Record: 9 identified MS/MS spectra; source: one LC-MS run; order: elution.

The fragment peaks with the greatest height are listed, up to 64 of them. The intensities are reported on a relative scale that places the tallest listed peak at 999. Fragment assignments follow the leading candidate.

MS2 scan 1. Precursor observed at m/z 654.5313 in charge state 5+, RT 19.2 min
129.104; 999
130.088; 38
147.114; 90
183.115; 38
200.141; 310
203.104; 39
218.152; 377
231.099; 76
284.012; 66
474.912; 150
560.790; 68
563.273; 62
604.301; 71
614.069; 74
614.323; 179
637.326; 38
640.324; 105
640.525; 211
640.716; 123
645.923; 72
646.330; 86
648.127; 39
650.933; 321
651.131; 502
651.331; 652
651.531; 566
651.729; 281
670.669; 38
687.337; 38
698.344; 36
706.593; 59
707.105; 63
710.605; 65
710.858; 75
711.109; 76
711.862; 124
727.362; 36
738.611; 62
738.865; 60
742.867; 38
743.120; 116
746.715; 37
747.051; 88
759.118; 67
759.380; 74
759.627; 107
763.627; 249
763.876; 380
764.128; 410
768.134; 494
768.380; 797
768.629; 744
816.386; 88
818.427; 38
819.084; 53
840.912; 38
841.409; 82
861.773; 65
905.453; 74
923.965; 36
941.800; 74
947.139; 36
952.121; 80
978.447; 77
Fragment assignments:
129.104: y1-H2O
130.088: y1-NH3
147.114: y1
183.115: b2-NH3
200.141: b2
218.152: y2
474.912: y13+++
563.273: y5
604.301: y11++
640.324: y28^5
640.525: y28^5 isotope
650.933: p-H2O^5
651.131: p-NH3^5
651.331: p-NH3^5 isotope
651.531: p-NH3^5 2nd isotope
651.729: p-NH3^5 3rd isotope
687.337: b6
711.862: y13++
746.715: y20+++
747.051: y20+++ isotope
816.386: b7
818.427: y22+++
840.912: y15++
923.965: b16++
947.139: y25+++
978.447: y9
Candidates, best first:
  AKTEQEESKTKTVQEESKTKTGQEESEAK, highly likely
Modified residues: none
Chemical formula: C133H226N38O57
Theoretical neutral mass: 3267.5954 Da
Organism: Homo sapiens
Order not shown by the fragments: T3-E4, Q5-E6, S8-K9, T10-Q14, S17-K18, T19-K20, T21-E24, E25-E27

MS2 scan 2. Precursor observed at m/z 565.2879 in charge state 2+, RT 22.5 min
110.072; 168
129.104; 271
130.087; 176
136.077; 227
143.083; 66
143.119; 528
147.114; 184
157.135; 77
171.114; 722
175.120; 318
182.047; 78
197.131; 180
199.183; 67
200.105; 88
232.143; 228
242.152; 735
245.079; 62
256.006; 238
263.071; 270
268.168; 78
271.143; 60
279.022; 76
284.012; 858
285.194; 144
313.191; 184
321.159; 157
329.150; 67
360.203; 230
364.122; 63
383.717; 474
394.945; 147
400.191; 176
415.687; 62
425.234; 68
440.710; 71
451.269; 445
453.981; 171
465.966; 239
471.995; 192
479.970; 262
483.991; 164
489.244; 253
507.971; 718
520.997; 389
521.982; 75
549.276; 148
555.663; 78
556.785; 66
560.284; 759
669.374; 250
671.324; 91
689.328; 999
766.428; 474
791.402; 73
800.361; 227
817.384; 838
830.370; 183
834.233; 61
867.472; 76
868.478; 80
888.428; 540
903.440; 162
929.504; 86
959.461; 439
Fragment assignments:
143.083: internal AA
143.119: a2
171.114: b2
175.120: y1
200.105: internal AQ
232.143: y2
242.152: b3
271.143: internal AAQ
285.194: a4
313.191: b4
329.150: internal AQE
360.203: y3
400.191: y7-H2O++
489.244: y4
560.284: y5
671.324: y6-H2O
689.328: y6
800.361: y7-NH3
817.384: y7
888.428: y8
959.461: y9
Candidates, best first:
  GLAAQEAEQGR, almost certain
Modified residues: none
Chemical formula: C45H76N16O18
Theoretical neutral mass: 1128.5523 Da
Organism: Homo sapiens
Order not shown by the fragments: G1-L2

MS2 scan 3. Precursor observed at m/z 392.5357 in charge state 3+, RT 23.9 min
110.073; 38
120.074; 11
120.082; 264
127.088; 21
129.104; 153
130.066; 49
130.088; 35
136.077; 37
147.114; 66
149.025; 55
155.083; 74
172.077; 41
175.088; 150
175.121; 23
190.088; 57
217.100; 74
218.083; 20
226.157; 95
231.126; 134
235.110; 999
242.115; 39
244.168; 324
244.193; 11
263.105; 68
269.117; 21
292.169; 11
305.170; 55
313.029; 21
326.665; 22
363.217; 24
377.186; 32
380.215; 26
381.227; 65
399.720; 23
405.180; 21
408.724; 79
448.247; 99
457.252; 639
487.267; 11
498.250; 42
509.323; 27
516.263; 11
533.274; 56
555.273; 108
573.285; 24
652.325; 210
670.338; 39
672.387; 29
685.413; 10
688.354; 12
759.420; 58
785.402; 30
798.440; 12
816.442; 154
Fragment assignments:
110.073: H immonium
120.082: F immonium
127.088: internal PG-CO
129.104: y1-H2O
130.088: y1-NH3
136.077: Y immonium
147.114: y1
155.083: internal PG
226.157: y2-H2O
235.110: a2
242.115: internal PGS
244.168: y2
263.105: b2
292.169: internal YK
305.170: y8+++
363.217: y3-H2O
380.215: y6++
381.227: y3
399.720: y7-H2O++
405.180: internal PGSY
408.724: y7++
448.247: y8-H2O++
457.252: y8++
509.323: y4
516.263: internal SYKH
533.274: internal PGSYK
670.338: internal PGSYKH
672.387: y5
759.420: y6
816.442: y7
Candidates, best first:
  DFPGSYKHPK, almost certain
Modified residues: none
Chemical formula: C55H78N14O15
Theoretical neutral mass: 1174.5771 Da
Organism: Homo sapiens
Order not shown by the fragments: D1-F2

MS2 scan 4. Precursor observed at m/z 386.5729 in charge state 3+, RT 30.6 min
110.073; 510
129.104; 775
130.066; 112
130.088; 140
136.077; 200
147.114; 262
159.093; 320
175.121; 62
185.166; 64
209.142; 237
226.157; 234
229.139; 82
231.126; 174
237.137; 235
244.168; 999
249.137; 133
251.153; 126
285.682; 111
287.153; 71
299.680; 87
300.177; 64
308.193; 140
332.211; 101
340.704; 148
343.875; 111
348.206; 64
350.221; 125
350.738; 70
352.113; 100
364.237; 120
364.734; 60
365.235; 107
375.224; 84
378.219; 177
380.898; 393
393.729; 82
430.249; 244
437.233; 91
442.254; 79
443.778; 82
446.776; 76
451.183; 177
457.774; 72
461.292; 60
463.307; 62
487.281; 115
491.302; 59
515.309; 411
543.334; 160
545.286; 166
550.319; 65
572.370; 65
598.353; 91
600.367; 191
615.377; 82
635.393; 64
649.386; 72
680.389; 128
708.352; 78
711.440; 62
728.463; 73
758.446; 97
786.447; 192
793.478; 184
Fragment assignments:
110.073: H immonium
129.104: y1-H2O
130.088: y1-NH3
147.114: y1
159.093: W immonium
209.142: internal HV-CO
226.157: y2-H2O
237.137: internal HV
244.168: y2
249.137: b2-NH3
251.153: internal LH
299.680: b5-NH3++
308.193: b5++
340.704: y5++
343.875: y8+++
348.206: b3-NH3
350.221: internal HVL
364.237: internal LHL
364.734: b6++
365.235: b3
380.898: p-NH3+++
430.249: y3
437.233: internal HLW
446.776: y7++
457.774: b7++
461.292: b4-NH3
463.307: internal VLHL
487.281: internal HVLH
515.309: y8++
543.334: y4
550.319: internal LHLW
598.353: b5-NH3
615.377: b5
680.389: y5
711.440: b6-NH3
728.463: b6
793.478: y6
Candidates, best first:
  KHVLHLWPK, almost certain
Modified residues: none
Chemical formula: C57H88N16O10
Theoretical neutral mass: 1156.6869 Da
Organism: Homo sapiens
Order not shown by the fragments: none

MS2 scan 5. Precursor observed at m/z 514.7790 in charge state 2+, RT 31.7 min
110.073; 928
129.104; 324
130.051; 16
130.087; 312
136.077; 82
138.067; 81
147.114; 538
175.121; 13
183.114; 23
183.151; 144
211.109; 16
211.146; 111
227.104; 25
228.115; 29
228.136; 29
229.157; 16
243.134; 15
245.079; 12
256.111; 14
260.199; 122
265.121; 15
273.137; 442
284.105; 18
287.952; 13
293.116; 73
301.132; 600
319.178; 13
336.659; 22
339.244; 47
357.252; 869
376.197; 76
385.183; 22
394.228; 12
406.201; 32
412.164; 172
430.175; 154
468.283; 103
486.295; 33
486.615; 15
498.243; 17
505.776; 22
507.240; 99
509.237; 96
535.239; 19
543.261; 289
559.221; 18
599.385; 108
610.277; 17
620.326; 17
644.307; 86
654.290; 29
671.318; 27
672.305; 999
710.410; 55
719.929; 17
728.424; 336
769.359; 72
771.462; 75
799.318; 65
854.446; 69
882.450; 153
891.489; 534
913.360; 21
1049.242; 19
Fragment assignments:
110.073: H immonium
129.104: y1-H2O
130.087: y1-NH3
136.077: Y immonium
147.114: y1
183.151: internal PL-CO
211.146: internal PL
227.104: internal EP
243.134: internal Q(deam)I
260.199: y2
265.121: internal YQ(deam)-CO
273.137: a2
293.116: internal YQ(deam)
301.132: b2
336.659: b5++
339.244: y3-H2O
357.252: y3
385.183: b6++
406.201: internal YQ(deam)I
412.164: b3-H2O
430.175: b3
468.283: y4-H2O
486.295: y4
505.776: p-H2O++
543.261: b4
599.385: y5
644.307: a5
654.290: b5-H2O
672.305: b5
710.410: y6-H2O
728.424: y6
769.359: b6
854.446: a7
882.450: b7
891.489: y7
Candidates, best first:
  HYQ(deam)IEPLK, almost certain
Modified residues: deamidation on Q3
Chemical formula: C48H73N11O14
Theoretical neutral mass: 1027.5338 Da
Organism: Homo sapiens
Order not shown by the fragments: none

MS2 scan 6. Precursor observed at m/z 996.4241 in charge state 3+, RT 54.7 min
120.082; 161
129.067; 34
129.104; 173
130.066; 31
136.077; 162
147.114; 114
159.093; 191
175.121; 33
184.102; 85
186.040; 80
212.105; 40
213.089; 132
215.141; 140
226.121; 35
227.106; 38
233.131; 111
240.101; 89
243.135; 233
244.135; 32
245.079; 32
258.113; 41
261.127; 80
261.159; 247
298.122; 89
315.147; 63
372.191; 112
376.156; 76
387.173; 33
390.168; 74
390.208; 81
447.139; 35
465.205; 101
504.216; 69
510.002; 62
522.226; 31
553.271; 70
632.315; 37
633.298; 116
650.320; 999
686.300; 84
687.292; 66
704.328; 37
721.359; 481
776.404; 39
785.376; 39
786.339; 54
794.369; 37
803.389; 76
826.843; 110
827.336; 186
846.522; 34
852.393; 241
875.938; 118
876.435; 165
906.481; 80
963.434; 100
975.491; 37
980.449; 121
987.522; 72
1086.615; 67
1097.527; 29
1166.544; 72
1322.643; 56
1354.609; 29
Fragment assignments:
120.082: F immonium
129.104: y1-H2O
136.077: Y immonium
147.114: y1
159.093: W immonium
215.141: internal EI-CO
233.131: internal PY-CO
240.101: b2-H2O
243.135: internal EI
244.135: y2-NH3
245.079: internal DE
258.113: b2
261.127: internal PY
261.159: y2
315.147: internal WQ
372.191: y3-H2O
387.173: b3-H2O
390.168: internal PYE
390.208: y3
447.139: internal SDDE
504.216: internal PYEN
553.271: y4
632.315: y5-H2O
633.298: y5-NH3
650.320: y5
686.300: b6-H2O
687.292: b6-NH3
704.328: y6-NH3
721.359: y6
785.376: b7-H2O
786.339: b7-NH3
803.389: b7
852.393: y7
963.434: y8-NH3
980.449: y8
1166.544: y9
Candidates, best first:
  EQFGNQVC(cam)GLSDDEIEWQMAPYENK, highly likely
Modified residues: carbamidomethylation on C8
Chemical formula: C128H187N33O46S2
Theoretical neutral mass: 2986.2749 Da
Organism: Homo sapiens
Order not shown by the fragments: E1-Q2, F3-V7, C8-E16

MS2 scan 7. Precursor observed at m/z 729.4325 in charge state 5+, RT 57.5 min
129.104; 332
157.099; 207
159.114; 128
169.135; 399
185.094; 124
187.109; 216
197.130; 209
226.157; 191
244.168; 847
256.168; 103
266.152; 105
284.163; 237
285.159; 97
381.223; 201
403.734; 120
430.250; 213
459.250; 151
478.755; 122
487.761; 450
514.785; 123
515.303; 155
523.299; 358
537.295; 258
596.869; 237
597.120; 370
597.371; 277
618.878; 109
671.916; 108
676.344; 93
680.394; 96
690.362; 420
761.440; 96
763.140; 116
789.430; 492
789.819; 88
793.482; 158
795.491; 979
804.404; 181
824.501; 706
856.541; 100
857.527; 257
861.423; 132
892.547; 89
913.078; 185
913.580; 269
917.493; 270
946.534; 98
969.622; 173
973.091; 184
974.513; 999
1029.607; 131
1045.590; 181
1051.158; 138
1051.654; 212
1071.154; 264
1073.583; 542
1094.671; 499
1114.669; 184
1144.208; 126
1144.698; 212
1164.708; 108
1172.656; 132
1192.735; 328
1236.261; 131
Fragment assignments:
129.104: y1-H2O
157.099: internal GV
159.114: internal VS-CO
169.135: internal PV-CO
185.094: internal SP
187.109: internal VS
197.130: internal PV
226.157: y2-H2O
244.168: y2
256.168: internal GVV
266.152: internal VSP-H2O
284.163: internal VSP
285.159: internal VQG
430.250: y3
459.250: b8++
478.755: b9-H2O++
487.761: b9++
515.303: y8++
537.295: b10++
671.916: y11++
680.394: y5
690.362: b6
761.440: a7
763.140: y19+++
789.430: b7
793.482: y6
795.491: y20+++
824.501: y21+++
856.541: y14++
857.527: y22+++
892.547: y7
913.078: y15++
913.580: y15++ isotope
917.493: b8
969.622: y16++
974.513: b9
1029.607: y8
1045.590: a10
1051.158: y17++
1051.654: y17++ isotope
1073.583: b10
1094.671: y18++
1144.208: y19++
1172.656: b11
1192.735: y20++
Candidates, best first:
  LSFRGEVQGVVSPVSYLLQLKGKKHVLHLWPK, almost certain
Modified residues: none
Chemical formula: C172H276N46O41
Theoretical neutral mass: 3642.0926 Da
Organism: Homo sapiens
Order not shown by the fragments: L1-E6, Q19-K21, G22-K24, H28-L29, P31-K32

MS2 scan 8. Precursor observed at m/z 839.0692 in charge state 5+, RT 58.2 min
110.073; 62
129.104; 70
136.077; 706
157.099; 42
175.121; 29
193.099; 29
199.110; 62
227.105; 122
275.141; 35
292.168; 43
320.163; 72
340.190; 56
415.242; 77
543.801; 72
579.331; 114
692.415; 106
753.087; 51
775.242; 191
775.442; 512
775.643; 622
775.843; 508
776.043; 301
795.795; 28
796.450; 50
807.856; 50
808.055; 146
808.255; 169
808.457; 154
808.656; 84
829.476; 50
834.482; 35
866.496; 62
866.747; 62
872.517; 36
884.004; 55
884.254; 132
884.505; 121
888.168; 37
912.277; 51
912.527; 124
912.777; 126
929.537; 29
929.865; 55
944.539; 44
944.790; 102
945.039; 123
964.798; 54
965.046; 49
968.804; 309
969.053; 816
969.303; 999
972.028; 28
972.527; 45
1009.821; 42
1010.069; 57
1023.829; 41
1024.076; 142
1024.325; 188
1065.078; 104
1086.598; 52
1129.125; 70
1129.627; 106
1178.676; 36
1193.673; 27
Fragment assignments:
110.073: H immonium
129.104: a2
136.077: Y immonium
157.099: b2
175.121: y1
292.168: a3
320.163: b3
415.242: y6++
543.801: y8++
579.331: y4
692.415: y5
753.087: y19+++
775.242: y33^5
775.442: y33^5 isotope
775.643: y33^5 2nd isotope
775.843: y33^5 3rd isotope
807.856: y34^5
808.055: y34^5 isotope
808.255: y34^5 2nd isotope
808.457: y34^5 3rd isotope
829.476: y6
972.028: y16++
972.527: y16++ isotope
1065.078: y18++
1086.598: y8
1129.125: y19++
1129.627: y19++ isotope
Candidates, best first:
  VGYPELAEVLGRFVIYKKSVLNARLSSDWAHLYLQR, highly likely
Modified residues: none
Chemical formula: C195H304N52O51
Theoretical neutral mass: 4190.2793 Da
Organism: Homo sapiens
Order not shown by the fragments: V1-G2, P4-K17, S19-V20, L21-D28, W29-A30, Y33-Q35

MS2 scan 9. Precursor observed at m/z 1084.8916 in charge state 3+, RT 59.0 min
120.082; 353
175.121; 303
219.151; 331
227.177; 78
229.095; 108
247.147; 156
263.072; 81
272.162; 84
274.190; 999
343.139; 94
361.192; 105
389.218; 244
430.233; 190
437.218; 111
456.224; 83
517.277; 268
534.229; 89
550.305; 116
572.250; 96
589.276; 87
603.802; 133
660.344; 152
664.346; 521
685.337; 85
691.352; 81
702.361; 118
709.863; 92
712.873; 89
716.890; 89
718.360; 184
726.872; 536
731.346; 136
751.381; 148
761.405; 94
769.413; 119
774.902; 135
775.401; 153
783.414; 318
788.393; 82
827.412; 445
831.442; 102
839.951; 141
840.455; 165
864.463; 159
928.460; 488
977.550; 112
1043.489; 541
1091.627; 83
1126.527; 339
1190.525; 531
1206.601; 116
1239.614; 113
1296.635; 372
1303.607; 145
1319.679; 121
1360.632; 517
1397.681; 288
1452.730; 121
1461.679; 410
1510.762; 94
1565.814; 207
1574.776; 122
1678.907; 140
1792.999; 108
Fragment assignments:
120.082: F immonium
175.121: y1
219.151: a2
227.177: internal IL
229.095: internal NN
247.147: b2
263.072: internal M(ox)D
272.162: internal LTG
274.190: y2
343.139: internal NNN
361.192: b3
389.218: y3
437.218: internal IHDA
456.224: y7-NH3++
517.277: y4
572.250: b5-NH3
589.276: b5
664.346: y5
685.337: b6-NH3
691.352: b12++
702.361: b6
718.360: b13-NH3++
726.872: b13++
731.346: y12++
774.902: b14-NH3++
775.401: b14-NH3++ isotope
783.414: b14++
827.412: y6
831.442: b15-NH3++
839.951: b15++
840.455: b15++ isotope
928.460: y7
1043.489: y8
1126.527: y9-CH4SO
1190.525: y9
1239.614: y10-CH4SO
1296.635: y11-CH4SO
1303.607: y10
1360.632: y11
1397.681: y12-CH4SO
1452.730: b13
1461.679: y12
1510.762: y13-CH4SO
1565.814: b14
1574.776: y13
1678.907: b15
Candidates, best first:
  FVNNNLSQVIHDAILLTGIM(ox)DTYFQDVR, almost certain
Modified residues: oxidation on M20
Chemical formula: C145H226N38O45S
Theoretical neutral mass: 3251.6285 Da
Organism: Homo sapiens
Order not shown by the fragments: F1-V2, S7-D12

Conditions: Origin (species): Homo sapiens. The proteins had been digested by trypsin. Fragmentation type: HCD.